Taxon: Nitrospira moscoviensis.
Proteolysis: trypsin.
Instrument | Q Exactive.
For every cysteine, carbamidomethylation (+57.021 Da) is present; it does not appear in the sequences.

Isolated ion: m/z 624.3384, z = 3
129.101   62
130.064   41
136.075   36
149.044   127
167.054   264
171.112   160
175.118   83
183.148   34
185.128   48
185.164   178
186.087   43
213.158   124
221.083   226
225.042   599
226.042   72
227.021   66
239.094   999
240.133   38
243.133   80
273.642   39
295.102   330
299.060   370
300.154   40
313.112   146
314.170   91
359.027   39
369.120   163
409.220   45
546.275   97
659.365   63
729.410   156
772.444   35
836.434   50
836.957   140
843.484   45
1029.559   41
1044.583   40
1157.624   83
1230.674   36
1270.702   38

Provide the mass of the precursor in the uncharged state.
From (m/z − 1.00728) × 3 we get 1869.993 Da.

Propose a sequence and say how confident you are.
1) TPPPAHLGAWALLHAYR: 0.99

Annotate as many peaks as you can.
imm(Y) = 136.08, a2 = 171.11, y1 = 175.12, y4++ = 273.64, y3 = 409.22, y4 = 546.28, y5 = 659.37, y6 = 772.44, y15++ = 836.96, y7 = 843.48, y8 = 1029.56, y10 = 1157.62, y11 = 1270.70